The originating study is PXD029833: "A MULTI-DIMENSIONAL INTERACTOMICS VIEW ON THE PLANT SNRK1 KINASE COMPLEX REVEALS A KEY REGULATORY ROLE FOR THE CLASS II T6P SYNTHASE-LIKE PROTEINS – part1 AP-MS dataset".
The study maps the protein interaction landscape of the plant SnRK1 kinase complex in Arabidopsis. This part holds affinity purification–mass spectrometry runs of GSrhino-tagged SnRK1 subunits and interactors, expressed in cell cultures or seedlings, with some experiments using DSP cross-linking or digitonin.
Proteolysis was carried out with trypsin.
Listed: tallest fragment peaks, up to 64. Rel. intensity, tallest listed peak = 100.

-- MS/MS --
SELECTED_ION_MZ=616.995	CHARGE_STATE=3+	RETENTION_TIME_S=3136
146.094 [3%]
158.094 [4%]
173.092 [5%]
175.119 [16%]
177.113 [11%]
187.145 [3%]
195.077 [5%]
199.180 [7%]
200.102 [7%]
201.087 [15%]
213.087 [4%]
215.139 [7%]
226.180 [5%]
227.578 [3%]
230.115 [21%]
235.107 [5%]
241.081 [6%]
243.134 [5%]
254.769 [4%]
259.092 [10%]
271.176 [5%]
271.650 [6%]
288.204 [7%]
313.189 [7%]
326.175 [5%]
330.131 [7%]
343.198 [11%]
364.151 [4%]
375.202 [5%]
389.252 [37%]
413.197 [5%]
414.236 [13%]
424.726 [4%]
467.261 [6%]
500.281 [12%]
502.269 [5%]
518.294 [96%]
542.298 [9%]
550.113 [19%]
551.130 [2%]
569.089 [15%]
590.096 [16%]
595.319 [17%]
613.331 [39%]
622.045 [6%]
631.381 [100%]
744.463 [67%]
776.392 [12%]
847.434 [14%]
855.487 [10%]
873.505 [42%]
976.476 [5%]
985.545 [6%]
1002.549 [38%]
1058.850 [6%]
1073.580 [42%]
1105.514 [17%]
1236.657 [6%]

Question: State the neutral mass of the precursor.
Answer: Applying (m/z − 1.00728) × 3 yields 1847.963 Da.

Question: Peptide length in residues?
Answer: Its length is 16 residues.

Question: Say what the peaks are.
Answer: 631.381 y(5), 518.294 y(4), 744.463 y(6), 1073.580 y(9), 873.505 y(7), 613.331 b(6), 1002.549 y(8), 389.252 y(3), 230.115 b(2), 595.319 b(6)-H2O, 1105.514 b(10), 175.119 y(1), 201.087 int AE, 847.434 b(8), 414.236 b(4), 776.392 b(7), 500.281 y(4)-H2O, 343.198 b(3), 855.487 y(7)-H2O, 259.092 int EE, 542.298 b(5), 215.139 int TL, 313.189 int QLA, 330.131 int AEE, 200.102 int AQ, 288.204 y(2), 1236.657 y(10), 241.081 int EE-H2O, 235.107 int AY, 976.476 b(9), 271.176 y(2)-NH3, 173.092 int AE-CO, 326.175 b(3)-NH3, 243.134 int EL, 364.151 int YAE, 213.087 b(2)-NH3, 158.094 y(1)-NH3, 187.145 int TL-CO

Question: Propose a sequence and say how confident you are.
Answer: TQLAQAYAEELIETLR (secure)

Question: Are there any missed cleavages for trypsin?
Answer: No missed cleavages.

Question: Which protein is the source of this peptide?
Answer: Mitochondrial import inner membrane translocase subunit TIM13 (TIM13, Q9XH48), residues 27 to 42.

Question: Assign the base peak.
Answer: Peak at m/z 631.381, assigned y(5): the last 5 residues (IETLR), charge 1+.